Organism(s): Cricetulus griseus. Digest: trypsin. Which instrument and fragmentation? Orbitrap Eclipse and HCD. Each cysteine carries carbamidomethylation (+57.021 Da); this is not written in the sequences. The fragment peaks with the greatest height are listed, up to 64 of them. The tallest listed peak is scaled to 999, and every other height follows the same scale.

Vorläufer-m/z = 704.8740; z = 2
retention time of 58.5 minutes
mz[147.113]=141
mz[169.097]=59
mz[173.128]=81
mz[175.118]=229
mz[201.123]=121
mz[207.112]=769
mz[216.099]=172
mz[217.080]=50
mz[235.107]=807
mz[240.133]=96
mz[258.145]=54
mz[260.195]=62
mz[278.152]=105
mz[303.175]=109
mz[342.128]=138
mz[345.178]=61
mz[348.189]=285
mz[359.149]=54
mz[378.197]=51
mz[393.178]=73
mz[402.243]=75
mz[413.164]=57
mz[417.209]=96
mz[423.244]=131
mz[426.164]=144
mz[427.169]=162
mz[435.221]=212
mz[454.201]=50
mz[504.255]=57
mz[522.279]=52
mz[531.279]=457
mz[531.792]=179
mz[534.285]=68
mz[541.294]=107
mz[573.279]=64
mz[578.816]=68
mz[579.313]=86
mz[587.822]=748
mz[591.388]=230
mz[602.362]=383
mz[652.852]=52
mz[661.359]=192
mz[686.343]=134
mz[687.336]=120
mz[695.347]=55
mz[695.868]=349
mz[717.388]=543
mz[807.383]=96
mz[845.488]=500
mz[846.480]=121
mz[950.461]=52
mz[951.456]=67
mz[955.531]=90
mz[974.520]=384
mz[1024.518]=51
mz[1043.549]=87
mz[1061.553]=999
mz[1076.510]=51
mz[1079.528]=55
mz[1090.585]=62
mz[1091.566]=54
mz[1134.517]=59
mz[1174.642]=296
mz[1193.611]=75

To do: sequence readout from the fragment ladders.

Since the precursor at m/z 704.8740 has charge 2+, its neutral mass is 1407.733 Da.

From a start of water plus a proton (19.018), the y ions read from the C-terminal end:
y1 175.118: +156.100 = R
y2 303.175: +128.057 = Q
y3 402.243: +99.068 = V
y5 602.362: +200.119 = possibly L/I + S, or T + V (order not shown)
y6 717.388: +115.026 = D
y7 845.488: +128.100 = K
y8 974.520: +129.032 = E
y9 1061.553: +87.033 = S
y10 1174.642: +113.089 = L/I
Taking the last y ion from MH+ leaves 234.10 = possibly A + Y, or F + S, or H + P (order not shown)

b series, read from the N-terminus, starting from a proton (1.007):
b2 235.107: +234.100 = possibly A + Y, or F + S, or H + P (order not shown)
b3 348.189: +113.082 = L/I
b4 435.221: +87.032 = S
b ion 807.383: +372.162 = perhaps W + W

These singly charged ions give only part of the sequence: [gap 234.100]LSEKD[gap 200.119]VQR. Mass does not tell L from I, so L stands for either.

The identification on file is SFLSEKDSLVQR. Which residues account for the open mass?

The gap of 234.100 is SF, calculated 234.100.
The gap of 200.119 is SL, calculated 200.116.
Whole peptide: calculated 1407.736 Da, measured 1407.733.

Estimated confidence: high
Peak labels: int. LS-CO at 173.128, y1 at 175.118, int. LS at 201.123, a2 at 207.112, int. SE at 217.080, b2 at 235.107, int. EK-H2O at 240.133, int. EK at 258.145, y2 at 303.175, b3 at 348.189, y3 at 402.243, b4-H2O at 417.209, y7++ at 423.244, b4 at 435.221, b9++ at 504.255, y9-H2O++ at 522.279, y9++ at 531.279, y10-H2O++ at 578.816, y10-NH3++ at 579.313, y10++ at 587.822, y5 at 602.362, y11-NH3++ at 652.852, y11++ at 661.359, prec-H2O++ at 695.868, y6 at 717.388, b7 at 807.383, y7 at 845.488, y8 at 974.520, y9-H2O at 1043.549, y9 at 1061.553, y10 at 1174.642